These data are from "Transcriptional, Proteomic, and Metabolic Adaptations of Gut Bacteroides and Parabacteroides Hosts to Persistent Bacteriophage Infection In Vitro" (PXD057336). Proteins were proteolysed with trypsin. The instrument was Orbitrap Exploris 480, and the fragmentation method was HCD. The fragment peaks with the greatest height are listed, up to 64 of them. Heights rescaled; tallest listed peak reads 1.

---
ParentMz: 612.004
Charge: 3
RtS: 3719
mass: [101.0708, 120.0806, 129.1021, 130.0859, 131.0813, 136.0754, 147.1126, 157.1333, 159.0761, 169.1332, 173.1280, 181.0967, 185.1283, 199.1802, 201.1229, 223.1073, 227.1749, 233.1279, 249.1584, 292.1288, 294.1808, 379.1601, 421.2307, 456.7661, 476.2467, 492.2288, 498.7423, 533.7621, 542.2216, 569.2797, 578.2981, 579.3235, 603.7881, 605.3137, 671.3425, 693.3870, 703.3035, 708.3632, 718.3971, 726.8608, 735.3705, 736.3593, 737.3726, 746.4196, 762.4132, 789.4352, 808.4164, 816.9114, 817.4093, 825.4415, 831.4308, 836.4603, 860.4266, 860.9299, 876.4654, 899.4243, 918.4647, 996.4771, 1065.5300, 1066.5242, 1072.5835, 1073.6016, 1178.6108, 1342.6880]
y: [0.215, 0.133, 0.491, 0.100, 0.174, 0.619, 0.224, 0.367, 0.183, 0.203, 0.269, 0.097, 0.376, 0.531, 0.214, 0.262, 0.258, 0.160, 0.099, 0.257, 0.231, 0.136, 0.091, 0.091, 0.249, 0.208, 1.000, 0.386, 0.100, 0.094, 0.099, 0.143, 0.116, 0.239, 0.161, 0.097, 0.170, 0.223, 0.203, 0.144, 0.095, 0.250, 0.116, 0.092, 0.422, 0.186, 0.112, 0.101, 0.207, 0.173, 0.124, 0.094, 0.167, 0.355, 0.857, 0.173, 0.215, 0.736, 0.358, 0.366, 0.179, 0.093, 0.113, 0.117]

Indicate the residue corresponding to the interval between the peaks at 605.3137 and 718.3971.
Between the peaks lies a gap of 113.0834, matching leucine or isoleucine (L/I), for which the residue mass is 113.0841.

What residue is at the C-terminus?
Residue: lysine (K).

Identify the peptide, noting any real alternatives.
#1 LATYKGQPVSALLSEEK 99%

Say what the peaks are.
101.0708,immonium Q
129.1021,y1-H2O
130.0859,y1-NH3
136.0754,immonium Y
147.1126,y1
157.1333,a2
185.1283,b2
421.2307,b8-H2O++
492.2288,y4
605.3137,y5
693.3870,y13++
718.3971,y6
762.4132,b7
789.4352,y7
825.4415,y15++
876.4654,y8
1072.5835,y10
Probable co-eluting peptide: ISYQYIFSDKNNNVK (3+), giving b2 201.1229, y7 831.4308, y8 918.4647, y9 1065.5300, y10 1178.6108